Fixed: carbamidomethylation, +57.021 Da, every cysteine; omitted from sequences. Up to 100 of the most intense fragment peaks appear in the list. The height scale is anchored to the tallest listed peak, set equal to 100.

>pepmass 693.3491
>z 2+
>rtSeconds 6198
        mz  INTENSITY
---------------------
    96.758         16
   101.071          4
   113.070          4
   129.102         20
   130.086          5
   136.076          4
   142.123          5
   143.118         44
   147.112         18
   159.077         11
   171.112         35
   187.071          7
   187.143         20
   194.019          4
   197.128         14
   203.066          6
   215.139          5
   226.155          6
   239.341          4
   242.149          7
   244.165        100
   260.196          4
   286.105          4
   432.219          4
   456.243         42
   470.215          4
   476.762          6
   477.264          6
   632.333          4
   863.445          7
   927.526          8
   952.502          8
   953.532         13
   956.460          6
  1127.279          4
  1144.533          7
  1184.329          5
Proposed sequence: GLASTENASVPDPK [fairly confident, 90%]
Elemental formula: C58H96N16O23
Matched intensity: 67%
Backbone bonds with an ion: 6 of 13
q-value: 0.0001
Order taken from the database: G1-L2, S4-T5, E6-V10, P11-D12
Ion assignments: y(2) 244.165 | a(2) 143.118 | y(4) 456.243 | b(2) 171.112 | y(1)-18 129.102 | y(1) 147.112 | VP internal 197.128 | AS internal 159.077 | b(3) 242.149 | y(11) 1144.533 | y(9) 956.460 | y(2)-18 226.155 | y(1)-17 130.086

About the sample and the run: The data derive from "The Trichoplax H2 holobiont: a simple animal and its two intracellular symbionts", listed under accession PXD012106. Source species: Trichoplax sp. H2. Conditions of this sample: material: whole animals. Protein cleavage by trypsin. Acquisition: HCD on Q Exactive.